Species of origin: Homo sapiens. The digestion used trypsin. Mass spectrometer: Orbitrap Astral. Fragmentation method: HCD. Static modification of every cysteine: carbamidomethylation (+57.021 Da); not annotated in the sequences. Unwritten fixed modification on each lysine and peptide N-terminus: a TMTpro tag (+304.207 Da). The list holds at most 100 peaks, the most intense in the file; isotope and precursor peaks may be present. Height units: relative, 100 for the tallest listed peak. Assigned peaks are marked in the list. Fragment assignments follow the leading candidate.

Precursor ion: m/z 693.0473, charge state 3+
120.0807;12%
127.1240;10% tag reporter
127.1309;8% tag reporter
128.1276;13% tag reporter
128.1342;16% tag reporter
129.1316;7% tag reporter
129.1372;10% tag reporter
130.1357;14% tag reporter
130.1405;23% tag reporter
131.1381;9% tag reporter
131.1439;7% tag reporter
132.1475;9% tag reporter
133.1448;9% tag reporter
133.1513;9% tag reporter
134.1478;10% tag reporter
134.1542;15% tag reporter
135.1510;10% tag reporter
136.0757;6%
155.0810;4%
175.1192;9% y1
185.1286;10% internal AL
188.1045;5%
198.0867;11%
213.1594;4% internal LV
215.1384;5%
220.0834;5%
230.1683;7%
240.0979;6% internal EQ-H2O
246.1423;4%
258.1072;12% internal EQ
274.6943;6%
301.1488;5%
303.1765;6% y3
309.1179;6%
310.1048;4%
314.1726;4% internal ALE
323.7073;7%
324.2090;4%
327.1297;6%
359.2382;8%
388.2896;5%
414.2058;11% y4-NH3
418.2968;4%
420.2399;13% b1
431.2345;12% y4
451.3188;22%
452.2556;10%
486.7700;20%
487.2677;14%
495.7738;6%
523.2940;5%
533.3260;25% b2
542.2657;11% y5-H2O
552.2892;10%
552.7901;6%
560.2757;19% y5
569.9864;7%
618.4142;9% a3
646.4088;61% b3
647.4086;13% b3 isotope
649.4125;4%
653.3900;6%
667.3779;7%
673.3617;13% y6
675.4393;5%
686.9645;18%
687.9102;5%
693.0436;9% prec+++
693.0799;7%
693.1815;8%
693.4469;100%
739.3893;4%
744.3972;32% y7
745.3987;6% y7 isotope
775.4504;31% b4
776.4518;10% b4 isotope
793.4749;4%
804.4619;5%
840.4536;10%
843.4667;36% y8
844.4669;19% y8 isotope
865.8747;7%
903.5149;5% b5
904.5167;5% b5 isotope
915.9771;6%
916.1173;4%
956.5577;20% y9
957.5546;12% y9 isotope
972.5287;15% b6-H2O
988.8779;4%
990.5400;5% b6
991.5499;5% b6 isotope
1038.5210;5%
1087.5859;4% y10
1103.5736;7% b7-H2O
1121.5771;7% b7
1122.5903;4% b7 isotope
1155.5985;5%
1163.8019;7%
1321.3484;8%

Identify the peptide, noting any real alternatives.
DLIEQSMLVALEQAGR (confidence 99%)

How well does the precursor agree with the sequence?
The m/z should be 693.0476 in theory, so the error is -0.4 ppm.

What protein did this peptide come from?
OTU domain-containing protein 7B (OTUD7B, Q6GQQ9), residues 154 to 169.

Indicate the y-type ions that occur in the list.
y1, y3, y4, y5, y6, y7, y8, y9 and y10.